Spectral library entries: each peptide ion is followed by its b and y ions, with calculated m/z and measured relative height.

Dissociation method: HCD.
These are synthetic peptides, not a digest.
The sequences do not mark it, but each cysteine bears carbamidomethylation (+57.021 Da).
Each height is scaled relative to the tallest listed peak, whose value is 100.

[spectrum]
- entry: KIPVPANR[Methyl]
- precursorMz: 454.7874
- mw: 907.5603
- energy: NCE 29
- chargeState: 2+
m/z                    Relative intensity [%] Annotation
====================================================================
189.135                2.0                    y1
236.137                8.0                    y4^2
242.186                8.0                    b2
334.198                11.0                   y6^2
390.740                1.0                    y7^2
471.267                42.0                   y4
570.336                3.0                    y5
667.389                100.0                  y6
780.473                4.0                    y7

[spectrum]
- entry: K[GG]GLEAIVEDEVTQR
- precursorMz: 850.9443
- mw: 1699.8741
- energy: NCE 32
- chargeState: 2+
m/z                    Relative intensity [%] Annotation
====================================================================
175.119                8.0                    y1
300.167                14.0                   b2
303.178                5.0                    y2
404.225                12.0                   y3
413.251                36.0                   b3
503.294                9.0                    y4
542.293                20.0                   b4
613.330                25.0                   b5
632.336                29.0                   y5
726.414                21.0                   b6
747.363                21.0                   y6
825.483                9.0                    b7
876.406                46.0                   y7
954.525                3.0                    b8
975.474                100.0                  y8
1069.552               2.0                    b9
1088.558               57.0                   y9
1159.595               68.0                   y10
1198.595               2.0                    b10
1288.638               48.0                   y11
1297.663               2.0                    b11
1401.722               22.0                   y12
1458.743               26.0                   y13

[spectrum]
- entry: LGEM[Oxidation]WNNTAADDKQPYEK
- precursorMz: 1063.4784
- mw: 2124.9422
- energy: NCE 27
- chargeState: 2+
m/z                    Relative intensity [%] Annotation
====================================================================
147.113                3.0                    y1
276.155                11.0                   y2
300.155                6.0                    b3
439.219                5.0                    y3
447.191                15.0                   b4
536.271                100.0                  y4
633.270                7.0                    b5
664.330                11.0                   y5
747.313                8.0                    b6
792.425                21.0                   y6
840.387                5.0                    y14^2
861.356                9.0                    b7
907.452                21.0                   y7
913.904                9.0                    y15^2
925.904                2.0                    b16^2
962.404                5.0                    b8
978.426                6.0                    y16^2
990.426                7.0                    b17^2
1006.936               6.0                    y17^2
1022.479               23.0                   y8
1033.441               5.0                    b9
1093.516               21.0                   y9
1104.478               2.0                    b10
1164.553               20.0                   y10
1219.505               9.0                    b11
1265.601               14.0                   y11
1334.532               7.0                    b12
1379.644               14.0                   y12
1462.627               5.0                    b13
1493.687               14.0                   y13
1590.685               18.0                   b14
1679.766               6.0                    y14
1826.801               2.0                    y15

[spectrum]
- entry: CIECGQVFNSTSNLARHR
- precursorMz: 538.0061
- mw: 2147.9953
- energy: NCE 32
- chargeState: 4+
m/z                    Relative intensity [%] Annotation
====================================================================
175.119                18.0                   y1
274.122                7.0                    b2
312.178                3.0                    y2
403.165                10.0                   b3
427.241                11.0                   y7^2
477.765                14.0                   y8^2
521.281                43.0                   y9^2
563.195                8.0                    b4
578.302                93.0                   y10^2
620.217                3.0                    b5
651.837                100.0                  y11^2
701.371                29.0                   y12^2
748.275                23.0                   b6
847.344                9.0                    b7

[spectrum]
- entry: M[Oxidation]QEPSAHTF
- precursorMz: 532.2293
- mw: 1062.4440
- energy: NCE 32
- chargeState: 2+
m/z                    Relative intensity [%] Annotation
====================================================================
166.086                8.0                    y1
267.134                18.0                   y2
276.101                47.0                   b2
330.161                11.0                   y6^2
394.682                2.0                    y7^2
399.166                8.0                    b7^2
404.193                20.0                   y3
405.144                43.0                   b3
449.690                4.0                    b8^2
475.230                5.0                    y4
562.262                9.0                    y5
659.315                100.0                  y6
788.357                17.0                   y7
797.325                4.0                    b7
916.416                3.0                    y8

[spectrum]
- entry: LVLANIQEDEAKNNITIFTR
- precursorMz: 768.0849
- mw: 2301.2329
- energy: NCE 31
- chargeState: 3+
m/z                    Relative intensity [%] Annotation
====================================================================
175.119                10.1                   y1
213.160                100.0                  b2
276.167                8.1                    y2
326.244                21.2                   b3
397.281                7.1                    b4
423.235                25.2                   y3
511.324                5.1                    b5
536.319                14.1                   y4
553.819                2.0                    y9^2
589.338                2.0                    y10^2
637.367                41.4                   y5
653.859                5.1                    y11^2
711.373                12.1                   y12^2
750.451                10.1                   y6
775.894                16.2                   y13^2
776.902                5.1                    b14^2
839.923                35.4                   y14^2
864.494                16.2                   y7
896.465                30.3                   y15^2
953.487                45.5                   y16^2
978.537                33.3                   y8
989.005                58.6                   y17^2
1045.547               72.7                   y18^2
1095.082               2.0                    y19^2
1106.632               14.1                   y9
1177.669               11.1                   y10
1306.711               5.1                    y11
1421.738               8.1                    y12
1550.781               7.1                    y13
1552.797               2.0                    b14
1678.839               3.0                    y14

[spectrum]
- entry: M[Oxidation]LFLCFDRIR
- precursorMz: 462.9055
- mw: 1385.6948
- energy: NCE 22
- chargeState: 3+
m/z                    Relative intensity [%] Annotation
====================================================================
222.656                2.0                    y3^2
261.127                9.0                    b2
353.703                3.0                    y5^2
408.195                4.0                    b3
433.719                25.0                   y6^2
490.261                33.0                   y7^2
563.795                100.0                  y8^2
620.337                18.0                   y9^2

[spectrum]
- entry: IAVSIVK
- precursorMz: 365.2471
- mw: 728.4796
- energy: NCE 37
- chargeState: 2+
m/z                    Relative intensity [%] Annotation
====================================================================
147.113                61.0                   y1
185.128                38.0                   b2
246.181                100.0                  y2
284.197                2.0                    b3
359.265                14.0                   y3
371.229                16.0                   b4
446.297                33.0                   y4
545.366                12.0                   y5
616.403                16.0                   y6

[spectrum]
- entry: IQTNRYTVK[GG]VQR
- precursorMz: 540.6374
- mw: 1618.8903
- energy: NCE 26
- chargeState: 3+
m/z                    Relative intensity [%] Annotation
====================================================================
175.119                1.0                    y1
242.150                12.0                   b2
303.178                2.0                    y2
322.696                2.0                    y4^2
372.230                1.0                    y5^2
402.246                3.0                    y3
439.230                2.0                    b7^2
609.833                2.0                    b9^2
639.357                7.0                    y9^2
644.384                6.0                    y4
689.881                100.0                  y10^2
743.452                2.0                    y5
753.910                38.0                   y11^2
877.453                1.0                    b7
976.521                3.0                    b8

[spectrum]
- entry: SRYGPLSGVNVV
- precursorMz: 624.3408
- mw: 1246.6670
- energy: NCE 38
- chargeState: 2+
m/z                    Relative intensity [%] Annotation
====================================================================
118.086                5.0                    y1
217.155                13.0                   y2
244.140                8.0                    b2
337.685                2.0                    b6^2
381.201                2.0                    b7^2
407.204                3.0                    b3
409.711                8.0                    b8^2
459.246                2.0                    b9^2
464.225                9.0                    b4
516.267                1.0                    b10^2
561.278                3.0                    b5
565.801                6.0                    b11^2
674.362                29.0                   b6
761.394                20.0                   b7
818.416                100.0                  b8
917.484                40.0                   b9
1004.541               16.0                   y10
1031.527               95.0                   b10
1130.595               2.0                    b11

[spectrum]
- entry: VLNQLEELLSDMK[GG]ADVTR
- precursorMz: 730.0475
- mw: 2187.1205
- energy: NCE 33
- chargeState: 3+
m/z                    Relative intensity [%] Annotation
====================================================================
175.119                9.0                    y1
213.160                40.0                   b2
276.167                15.0                   y2
327.203                11.0                   b3
375.235                21.0                   y3
402.222                8.0                    y6^2
455.261                10.0                   b4
467.742                15.0                   y7^2
490.262                24.0                   y4
525.256                2.0                    y8^2
561.299                65.0                   y5
568.345                3.0                    b5
568.772                19.0                   y9^2
625.314                15.0                   y10^2
681.856                9.0                    y11^2
697.388                3.0                    b6
746.377                8.0                    y12^2
803.437                32.0                   y6
810.898                16.0                   y13^2
826.430                7.0                    b7
867.441                21.0                   y14^2
931.470                9.0                    y15^2
934.477                25.0                   y7
939.515                6.0                    b8
988.491                17.0                   y16^2
1049.504               31.0                   y8
1136.536               100.0                  y9
1249.620               44.0                   y10
1362.705               15.0                   y11
1491.747               11.0                   y12
1620.790               9.0                    y13
1733.874               2.0                    y14

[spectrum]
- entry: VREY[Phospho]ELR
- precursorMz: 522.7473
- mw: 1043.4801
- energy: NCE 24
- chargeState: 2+
m/z                    Relative intensity [%] Annotation
====================================================================
175.119                16.0                   y1
256.177                6.0                    b2
288.203                100.0                  y2
385.219                2.0                    b3
473.213                12.0                   y6^2
660.275                1.0                    y4
757.292                97.0                   b5
789.318                13.0                   y5
870.376                23.0                   b6

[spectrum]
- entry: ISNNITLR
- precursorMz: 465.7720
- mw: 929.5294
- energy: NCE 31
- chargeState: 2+
m/z                    Relative intensity [%] Annotation
====================================================================
175.119                19.0                   y1
201.123                23.0                   b2
288.203                9.0                    y2
365.714                2.0                    y6^2
389.251                35.0                   y3
429.209                5.0                    b4
502.335                20.0                   y4
616.378                21.0                   y5
730.421                64.0                   y6
817.453                100.0                  y7

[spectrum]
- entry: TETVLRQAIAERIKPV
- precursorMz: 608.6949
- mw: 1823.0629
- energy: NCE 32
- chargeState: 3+
m/z                    Relative intensity [%] Annotation
====================================================================
118.086                1.0                    y1
215.139                52.0                   y2
231.098                31.0                   b2
306.713                2.0                    y5^2
332.145                5.0                    b3
343.234                2.0                    y3
406.753                1.0                    y7^2
414.732                3.0                    b7^2
450.251                5.0                    b8^2
612.419                2.0                    y5
640.893                5.0                    y11^2
684.883                5.0                    b12^2
697.436                17.0                   y12^2
700.399                2.0                    b6
741.462                5.0                    y6
746.970                19.0                   y13^2
797.494                100.0                  y14^2
805.473                71.0                   b14^2
812.499                18.0                   y7
828.457                2.0                    b7
853.999                2.0                    b15^2
862.015                15.0                   y15^2
899.495                7.0                    b8
925.583                4.0                    y8
996.620                1.0                    y9
1012.579               2.0                    b9